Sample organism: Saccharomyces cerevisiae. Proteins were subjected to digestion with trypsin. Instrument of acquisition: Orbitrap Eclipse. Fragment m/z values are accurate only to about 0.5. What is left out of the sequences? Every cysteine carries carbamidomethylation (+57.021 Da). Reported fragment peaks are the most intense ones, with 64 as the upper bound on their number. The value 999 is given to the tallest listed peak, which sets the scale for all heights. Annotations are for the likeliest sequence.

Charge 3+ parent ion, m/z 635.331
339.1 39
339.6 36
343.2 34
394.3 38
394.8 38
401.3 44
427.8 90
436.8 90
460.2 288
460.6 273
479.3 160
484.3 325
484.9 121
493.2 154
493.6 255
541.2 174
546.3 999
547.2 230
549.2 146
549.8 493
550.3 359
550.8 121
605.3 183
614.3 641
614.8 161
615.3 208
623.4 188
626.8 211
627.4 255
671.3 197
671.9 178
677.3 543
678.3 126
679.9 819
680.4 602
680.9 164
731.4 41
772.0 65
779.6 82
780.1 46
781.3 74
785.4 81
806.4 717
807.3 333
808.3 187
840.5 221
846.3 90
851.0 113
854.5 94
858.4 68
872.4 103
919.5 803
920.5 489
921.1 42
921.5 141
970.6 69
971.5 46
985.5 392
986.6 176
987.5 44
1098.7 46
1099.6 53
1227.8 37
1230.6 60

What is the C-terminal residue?
Lysine, written K.

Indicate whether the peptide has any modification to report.
No modification to report.

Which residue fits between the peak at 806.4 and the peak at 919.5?
The spacing of 113.1 matches leucine or isoleucine (L/I), whose residue mass is 113.1.

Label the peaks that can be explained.
  546.3 y6
  677.3 y7
  339.1 y7++
  806.4 y8
  919.5 y9
  460.2 y9++
  781.3 y16++
  343.2 b3
  785.4 b8
  872.4 b9
  436.8 b9++
  985.5 b10
  493.6 b10++
  1098.7 b11
  549.8 b11++
  1227.8 b12
  679.9 b13++
  772.0 b15++
  851.0 b17++
  427.8 b9-H2O++
  484.3 b10-H2O++
  614.3 b6 or b12++
  547.2 y6 iso1
  678.3 y7 iso1
  807.3 y8 iso1
  920.5 y9 iso1
  986.6 b10 iso1

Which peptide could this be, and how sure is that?
KTLDVGGNSILEMPSGTGK
P(correct): 99%
Next best: nothing close

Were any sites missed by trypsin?
The chain stayed uncut after K1, which makes 1.

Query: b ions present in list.
b3, b8, b9, b10, b11, b12, b13, b15 and b17.

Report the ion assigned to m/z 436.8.
Ion: b9++. m/z: 436.8. Corresponds to the first 9 residues (KTLDVGGNS), charge 2+.